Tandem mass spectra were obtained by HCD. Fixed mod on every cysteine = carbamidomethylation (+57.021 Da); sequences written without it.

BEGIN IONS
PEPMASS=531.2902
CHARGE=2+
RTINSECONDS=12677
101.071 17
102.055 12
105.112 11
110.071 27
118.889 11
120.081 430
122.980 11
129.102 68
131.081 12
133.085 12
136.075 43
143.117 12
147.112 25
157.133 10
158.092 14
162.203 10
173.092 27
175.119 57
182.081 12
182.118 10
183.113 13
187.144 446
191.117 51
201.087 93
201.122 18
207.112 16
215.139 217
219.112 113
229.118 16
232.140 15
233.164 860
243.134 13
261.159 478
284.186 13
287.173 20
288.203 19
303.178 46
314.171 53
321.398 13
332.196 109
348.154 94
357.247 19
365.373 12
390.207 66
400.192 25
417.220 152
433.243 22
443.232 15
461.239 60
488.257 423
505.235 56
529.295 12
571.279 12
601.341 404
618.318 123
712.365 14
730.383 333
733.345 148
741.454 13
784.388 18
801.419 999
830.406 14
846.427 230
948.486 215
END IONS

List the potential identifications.
- IFAELANAGR, probability 99%

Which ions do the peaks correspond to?
102.055 (immonium E), 120.081 (immonium F), 158.092 (y1-NH3), 173.092 (AE-CO internal), 175.119 (y1), 191.117 (FA-CO internal), 201.087 (AE internal), 215.139 (EL-CO internal), 219.112 (FA internal), 232.140 (y2), 233.164 (a2), 243.134 (EL internal), 261.159 (b2), 303.178 (y3), 314.171 (AEL internal), 332.196 (b3), 348.154 (FAE internal), 400.192 (y4-NH3), 417.220 (y4), 433.243 (a4), 443.232 (b4-H2O), 461.239 (b4), 488.257 (y5), 601.341 (y6), 712.365 (y7-H2O), 730.383 (y7), 784.388 (y8-NH3), 801.419 (y8), 948.486 (y9)